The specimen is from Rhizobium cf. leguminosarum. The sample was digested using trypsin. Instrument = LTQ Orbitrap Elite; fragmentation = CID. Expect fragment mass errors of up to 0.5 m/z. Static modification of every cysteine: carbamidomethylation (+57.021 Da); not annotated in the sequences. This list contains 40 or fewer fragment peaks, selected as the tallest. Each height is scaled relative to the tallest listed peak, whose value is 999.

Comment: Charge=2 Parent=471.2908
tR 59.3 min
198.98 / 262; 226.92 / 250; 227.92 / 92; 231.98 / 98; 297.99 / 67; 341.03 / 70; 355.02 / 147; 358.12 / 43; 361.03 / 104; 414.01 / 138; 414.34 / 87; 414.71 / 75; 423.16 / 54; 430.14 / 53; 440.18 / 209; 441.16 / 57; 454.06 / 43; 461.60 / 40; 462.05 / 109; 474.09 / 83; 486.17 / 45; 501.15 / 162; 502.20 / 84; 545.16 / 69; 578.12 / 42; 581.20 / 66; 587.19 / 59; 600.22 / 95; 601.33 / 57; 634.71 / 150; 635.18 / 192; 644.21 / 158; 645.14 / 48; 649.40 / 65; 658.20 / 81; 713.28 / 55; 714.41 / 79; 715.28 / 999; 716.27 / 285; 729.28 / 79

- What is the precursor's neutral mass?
  Neutral mass = 2 × (m/z − 1.00728) = 940.567 Da.

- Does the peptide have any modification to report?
  Negative.

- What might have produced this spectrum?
  * LIAGLLEGR (prob. 0.99)

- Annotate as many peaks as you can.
  y7+ = 715.28; y7+ 13C = 716.27; a2+ = 198.98; b2+ = 226.92; a5+ = 440.18; y6+ = 644.21; b4+ = 355.02; p-H2O++ = 462.05; y3+ = 361.03; y2+ = 231.98; y4+ = 474.09; y8++ = 414.71; b3+ = 297.99; b6+ = 581.20; y5+ = 587.19; y6+ 13C = 645.14; y7++ = 358.12

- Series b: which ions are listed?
  b2, b3, b4 and b6.

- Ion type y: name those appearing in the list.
  y2, y3, y4, y5, y6, y7 and y8.

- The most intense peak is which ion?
  m/z 715.28 represents y7+, namely the last 7 residues (AGLLEGR), charge 1+.

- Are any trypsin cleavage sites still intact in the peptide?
  Zero missed sites.